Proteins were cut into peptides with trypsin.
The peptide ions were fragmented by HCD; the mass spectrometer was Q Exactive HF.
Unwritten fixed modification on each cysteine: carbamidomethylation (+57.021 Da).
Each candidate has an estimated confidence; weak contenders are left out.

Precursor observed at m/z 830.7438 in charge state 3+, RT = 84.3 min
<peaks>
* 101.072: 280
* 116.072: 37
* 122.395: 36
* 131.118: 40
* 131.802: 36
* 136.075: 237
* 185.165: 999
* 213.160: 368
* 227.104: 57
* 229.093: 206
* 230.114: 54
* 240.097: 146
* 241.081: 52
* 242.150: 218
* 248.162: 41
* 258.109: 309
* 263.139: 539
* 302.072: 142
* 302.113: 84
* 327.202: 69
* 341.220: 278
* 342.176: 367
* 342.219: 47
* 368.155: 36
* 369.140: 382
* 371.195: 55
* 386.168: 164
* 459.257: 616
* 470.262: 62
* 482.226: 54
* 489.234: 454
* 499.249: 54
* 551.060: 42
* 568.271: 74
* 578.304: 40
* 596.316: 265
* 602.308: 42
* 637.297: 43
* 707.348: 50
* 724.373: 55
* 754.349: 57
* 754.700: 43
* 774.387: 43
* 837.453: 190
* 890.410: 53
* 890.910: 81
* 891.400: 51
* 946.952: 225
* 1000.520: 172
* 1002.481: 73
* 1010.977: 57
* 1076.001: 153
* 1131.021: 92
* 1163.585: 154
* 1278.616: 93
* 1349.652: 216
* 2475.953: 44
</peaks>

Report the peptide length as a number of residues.
Number of residues: 21.

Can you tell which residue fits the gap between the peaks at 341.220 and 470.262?
A residue mass of 129.043, that of glutamate (E), matches the observed gap of 129.042.

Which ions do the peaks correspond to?
y2 +TK (248.162), y4 +PN (459.257), y5 +H (596.316), y6 +Q (724.373), y7 +L (837.453), y8 +Y (1000.520), y9 +Y (1163.585), y10 +D (1278.616), y11 +A (1349.652), y15^2 (890.410), y16^2 +L (946.952), y17^2 +Q (1010.977), b2 +VI (213.160), b3 +Q (341.220), b4 +E (470.262), y2-NH3^2 (116.072), y5-H2O (578.304), y6-NH3 (707.348), y17-NH3^2 (1002.481), y19-NH3^2 (1131.021), a2 (185.165), internal QE-CO (230.114), internal QE-H2O (240.097), internal IQ (242.150), internal QE (258.109), internal QEQ-H2O (368.155), internal IQE (371.195), internal QEQ (386.168), internal IQEQ (499.249), Q immonium (101.072), Y immonium (136.075), y15^2 isotope (890.910)

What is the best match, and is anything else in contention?
VIQEQLEDSVADYYLQHPNTK
Confidence: very high, 99%

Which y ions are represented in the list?
y2, y4, y5, y6, y7, y8, y9, y10, y11, y15, y16 and y17.

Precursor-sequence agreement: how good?
Expected m/z 830.7431; deviation +0.9 ppm.

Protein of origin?
ATP-dependent Clp protease ATP-binding subunit (BSQ49_08760, A0A3S6QQH0, Liquorilactobacillus hordei), residues 688 to 708.

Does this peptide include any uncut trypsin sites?
Zero missed sites.